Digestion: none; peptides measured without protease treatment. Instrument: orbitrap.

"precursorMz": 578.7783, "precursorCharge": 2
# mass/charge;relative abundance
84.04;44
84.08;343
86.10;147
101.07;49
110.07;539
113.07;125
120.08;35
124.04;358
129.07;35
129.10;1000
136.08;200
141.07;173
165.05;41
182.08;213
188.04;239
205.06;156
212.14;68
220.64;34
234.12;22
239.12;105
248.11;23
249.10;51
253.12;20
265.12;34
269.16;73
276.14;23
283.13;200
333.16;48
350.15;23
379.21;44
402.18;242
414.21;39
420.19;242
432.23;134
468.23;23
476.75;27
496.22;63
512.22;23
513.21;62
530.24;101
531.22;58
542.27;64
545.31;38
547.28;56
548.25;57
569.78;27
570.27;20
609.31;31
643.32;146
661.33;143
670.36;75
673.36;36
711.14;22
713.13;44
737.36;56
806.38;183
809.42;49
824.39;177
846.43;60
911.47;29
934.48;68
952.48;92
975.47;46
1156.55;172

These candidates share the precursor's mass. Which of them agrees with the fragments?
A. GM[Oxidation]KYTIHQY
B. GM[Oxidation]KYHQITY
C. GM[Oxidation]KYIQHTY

GM[Oxidation]KYIQHTY, option C. Matching the b and y ions to the spectrum gives 9 for A, 10 for B and 14 for C.

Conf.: very high, 99%
Marked peaks: 182.08: y1 +Y; 283.13: y2 +T; 420.19: y3 +H; 548.25: y4 +Q; 661.33: y5 +I; 824.39: y6 +Y; 952.48: y7 +K; 476.75: y7++; 205.06: b2 +GM[Oxidation]; 333.16: b3 +K; 496.22: b4 +Y; 609.31: b5 +I; 737.36: b6 +Q; 975.47: b8 +HT; 265.12: y2-H2O; 402.18: y3-H2O; 530.24: y4-H2O; 531.22: y4-NH3; 643.32: y5-H2O; 806.38: y6-H2O; 934.48: y7-H2O; 468.23: y7-NH3++; 141.07: b2-CH4SO; 269.16: b3-CH4SO; 432.23: b4-CH4SO; 545.31: b5-CH4SO; 911.47: b8-CH4SO; 569.78: precursor-H2O++; 570.27: precursor-NH3++; 1156.55: precursor; 239.12: int HT; 276.14: int M[Oxidation]K; 379.21: int IQH; 542.27: int YIQH; 84.04: immonium Q-NH3; 84.08: immonium K-NH3; 86.10: immonium L/I; 101.07: immonium Q; 110.07: immonium H; 136.08: immonium Y